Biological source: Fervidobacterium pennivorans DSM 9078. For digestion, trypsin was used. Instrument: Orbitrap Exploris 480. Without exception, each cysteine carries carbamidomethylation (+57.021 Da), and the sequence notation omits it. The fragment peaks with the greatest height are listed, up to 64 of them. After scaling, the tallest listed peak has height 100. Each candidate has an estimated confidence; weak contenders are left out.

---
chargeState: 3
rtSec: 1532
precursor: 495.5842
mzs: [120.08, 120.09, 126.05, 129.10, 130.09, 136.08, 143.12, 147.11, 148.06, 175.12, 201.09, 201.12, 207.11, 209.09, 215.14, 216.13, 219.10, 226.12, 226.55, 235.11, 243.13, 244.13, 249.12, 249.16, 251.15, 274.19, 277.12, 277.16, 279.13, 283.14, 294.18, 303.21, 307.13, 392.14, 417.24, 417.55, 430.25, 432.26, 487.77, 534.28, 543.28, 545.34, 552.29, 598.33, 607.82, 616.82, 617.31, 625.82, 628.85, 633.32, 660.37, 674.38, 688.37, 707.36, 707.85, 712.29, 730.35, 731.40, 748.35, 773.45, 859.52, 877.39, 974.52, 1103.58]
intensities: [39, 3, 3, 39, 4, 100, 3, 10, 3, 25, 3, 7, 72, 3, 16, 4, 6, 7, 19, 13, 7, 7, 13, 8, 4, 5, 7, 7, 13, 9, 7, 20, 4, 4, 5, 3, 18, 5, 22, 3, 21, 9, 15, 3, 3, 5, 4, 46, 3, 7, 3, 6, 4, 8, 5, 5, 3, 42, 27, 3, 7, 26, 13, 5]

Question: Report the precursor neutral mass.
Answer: It is 1483.731 Da, since (m/z − 1.00728) × 3 gives that value.

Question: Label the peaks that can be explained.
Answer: 120.08 (immonium F); 136.08 (immonium Y); 175.12 (y1); 207.11 (a2); 215.14 (internal EL-CO); 216.13 (internal DK-CO); 235.11 (b2); 243.13 (internal EL); 244.13 (internal DK); 249.12 (internal FE-CO); 277.12 (internal FE); 303.21 (y2); 392.14 (internal FED); 417.55 (y10^3+); 430.25 (y7^2+); 432.26 (y3); 487.77 (y8^2+); 543.28 (y9-H2O^2+); 545.34 (y4); 552.29 (y9^2+); 617.31 (y10-NH3^2+); 625.82 (y10^2+); 674.38 (y5); 707.36 (y11^2+); 731.40 (y6); 974.52 (y8); 1103.58 (y9)

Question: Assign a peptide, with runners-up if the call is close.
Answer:
1. AYFEDKGELEKR | 99%